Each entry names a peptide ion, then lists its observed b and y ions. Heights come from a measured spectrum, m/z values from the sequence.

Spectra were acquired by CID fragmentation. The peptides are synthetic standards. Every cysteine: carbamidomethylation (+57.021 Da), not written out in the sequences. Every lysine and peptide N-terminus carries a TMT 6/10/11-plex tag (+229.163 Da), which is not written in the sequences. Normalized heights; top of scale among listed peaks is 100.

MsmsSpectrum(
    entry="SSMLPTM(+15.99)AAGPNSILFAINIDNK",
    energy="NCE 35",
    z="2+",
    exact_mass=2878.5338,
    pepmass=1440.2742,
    mz=[648.359,1744.979,832.473,1276.746,1163.662,1016.594,1135.569,1687.958,490.319,535.275,945.557,1816.017,1192.590,1064.532,605.346,846.459,1887.054,1716.886,993.495,1017.548,1389.830,1476.862,1603.802,1173.141,1863.955,1934.992,1403.686,718.430,1116.598,944.031,1490.718,1590.905,404.234,745.412,1238.661,1289.643],
    rel_int=[100,91,82,76,73,64,55,52,48,45,42,42,36,33,27,27,27,24,21,21,21,21,21,18,18,18,15,12,12,6,6,6,3,3,3,3],
    assignment=["b4","y14","y5","y9","y8","y7","b9","y13","y2","b3","y6","y15","b10","b8","y3","b6","y16","b15","b7","y17²⁺","y10","y11","b14","y20²⁺","b16","b17","b12","y4","y19²⁺","y16²⁺","b13","y12","b2","b5","y21²⁺","b11"]
)

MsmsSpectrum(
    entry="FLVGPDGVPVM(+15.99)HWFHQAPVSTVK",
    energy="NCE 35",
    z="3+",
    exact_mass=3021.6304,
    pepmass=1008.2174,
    mz=[859.545,858.492,930.582,1082.554,1014.582,589.391,1047.035,490.323,1195.700,376.276,1058.641,1217.631,915.514,914.476,1342.768,377.239,646.413,663.424,833.457,983.006,1210.703,576.392,747.902,840.942,475.344,598.353,762.492,906.974,956.509,1180.614,1324.188,1357.739,764.927,1054.569,1111.635,1189.120,1267.165,1528.847,671.888,743.465,1131.080,1140.594,1224.130,1274.654,1494.798],
    rel_int=[100,46,44,40,33,29,25,23,23,21,19,19,17,15,15,13,12,12,10,10,10,8,8,8,6,6,6,6,6,6,6,6,4,4,4,4,4,4,2,2,2,2,2,2,2],
    assignment=["y6","b6","y7","b17²⁺","b8","b3","b16²⁺","b2","y9","y1","y8","y20²⁺","b7","b14²⁺","y10","b1","b4","y4","y12²⁺","b15²⁺","b10","y3","b12²⁺","b13²⁺","y2","y9²⁺","y5","y13²⁺","y14²⁺","b19²⁺","b22²⁺","b11","y11²⁺","y16²⁺","b9","y19²⁺","y21²⁺","y11","y10²⁺","b5","b18²⁺","y18²⁺","b20²⁺","b21²⁺","b12"]
)

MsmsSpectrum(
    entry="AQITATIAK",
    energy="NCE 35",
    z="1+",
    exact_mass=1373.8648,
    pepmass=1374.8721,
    mz=[999.604,815.482,928.567,714.435,833.529,643.398,661.445,542.350,1074.672,732.482,429.266,447.313,946.613,560.397],
    rel_int=[100,81,60,49,34,32,25,23,22,20,16,16,16,15],
    assignment=["b8","b6","b7","b5","y6","b4","y4","b3","y8","y5","b2","y2","y7","y3"]
)

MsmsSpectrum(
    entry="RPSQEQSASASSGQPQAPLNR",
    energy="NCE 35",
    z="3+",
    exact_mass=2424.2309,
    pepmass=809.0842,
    mz=[795.447,963.977,499.299,679.847,600.812,636.331,928.448,570.336,557.296,980.527,723.363,1154.591,751.873,1067.559,398.227,815.903,521.778,955.516,414.232,1630.798,386.271,478.262,1126.067,698.394,923.506,1113.585,1225.628,1271.654,1312.660,1020.491,613.318,864.429,1042.548,1069.045,1200.617,656.834,827.457,1012.503,1358.686,1502.740,289.162,534.283,692.352,1445.718,1470.729,349.701,483.324,735.868,1383.698],
    rel_int=[100,47,38,37,32,31,26,22,19,19,17,16,14,14,13,13,11,10,9,9,8,8,8,7,7,7,6,6,6,5,4,4,4,4,4,3,3,3,3,3,2,2,2,2,2,1,1,1,1],
    assignment=["y7","b17²⁺","y4","b11²⁺","b9²⁺","b10²⁺","y18²⁺","y5","b8²⁺","y9","b12²⁺","y11","b13²⁺","y10","y7²⁺","b14²⁺","b7²⁺","b6","b5²⁺","b14","b1","b6²⁺","b20²⁺","y6","y8","b8","y12","b10","y13","y20²⁺","y12²⁺","b15²⁺","b7","b19²⁺","b9","y13²⁺","b5","b18²⁺","b11","b13","y2","y10²⁺","y14²⁺","b12","y15","y6²⁺","b2","y15²⁺","y14"]
)

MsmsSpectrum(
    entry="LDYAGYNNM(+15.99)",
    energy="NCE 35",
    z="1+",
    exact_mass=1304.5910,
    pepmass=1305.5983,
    mz=[1140.552,912.466,1026.509,458.281,692.382,749.403,621.345,848.324,963.351,685.261,614.224],
    rel_int=[100,74,62,56,51,36,32,8,4,3,2],
    assignment=["b8","b6","b7","b2","b4","b5","b3","y7","y8","y6","y5"]
)

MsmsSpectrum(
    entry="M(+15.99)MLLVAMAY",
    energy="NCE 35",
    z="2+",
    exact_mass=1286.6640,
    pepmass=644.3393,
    mz=[554.264,904.520,833.483,1035.560,253.118,455.196,384.159,621.330,734.414,1106.597],
    rel_int=[100,9,7,5,3,3,2,2,1,1],
    assignment=["y5","b6","b5","b7","y2","y4","y3","b3","b4","b8"]
)

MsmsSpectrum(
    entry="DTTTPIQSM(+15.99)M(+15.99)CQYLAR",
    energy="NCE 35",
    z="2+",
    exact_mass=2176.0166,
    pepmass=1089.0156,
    mz=[648.340,1529.691,547.292,858.477,986.536],
    rel_int=[100,50,25,25,25],
    assignment=["b4","y12","b3","b6","b7"]
)